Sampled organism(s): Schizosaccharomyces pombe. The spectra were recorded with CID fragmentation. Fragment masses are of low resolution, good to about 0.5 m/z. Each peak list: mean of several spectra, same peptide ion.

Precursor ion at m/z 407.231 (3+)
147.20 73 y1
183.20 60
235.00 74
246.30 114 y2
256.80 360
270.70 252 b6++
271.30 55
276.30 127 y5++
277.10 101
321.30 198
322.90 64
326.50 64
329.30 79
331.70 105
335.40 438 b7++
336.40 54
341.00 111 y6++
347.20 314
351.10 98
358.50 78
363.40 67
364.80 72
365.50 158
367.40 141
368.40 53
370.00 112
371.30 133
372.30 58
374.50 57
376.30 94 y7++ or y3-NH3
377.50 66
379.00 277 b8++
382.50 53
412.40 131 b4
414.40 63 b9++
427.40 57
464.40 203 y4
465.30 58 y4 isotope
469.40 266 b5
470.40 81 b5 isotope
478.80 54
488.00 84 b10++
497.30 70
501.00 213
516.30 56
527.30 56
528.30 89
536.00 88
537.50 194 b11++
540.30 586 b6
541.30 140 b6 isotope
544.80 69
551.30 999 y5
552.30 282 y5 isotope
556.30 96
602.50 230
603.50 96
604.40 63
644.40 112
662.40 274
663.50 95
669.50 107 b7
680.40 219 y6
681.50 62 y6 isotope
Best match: LRAAGAESAFVK (near certain, 99%)
Theoretical neutral mass: 1218.6721 Da
Backbone bonds with an ion: 8 of 11
From protein: Probable pyruvate decarboxylase Pdc101 (pdc101, Q92345)
Position in protein: 226-237
Stretches of unproven order: L1-A4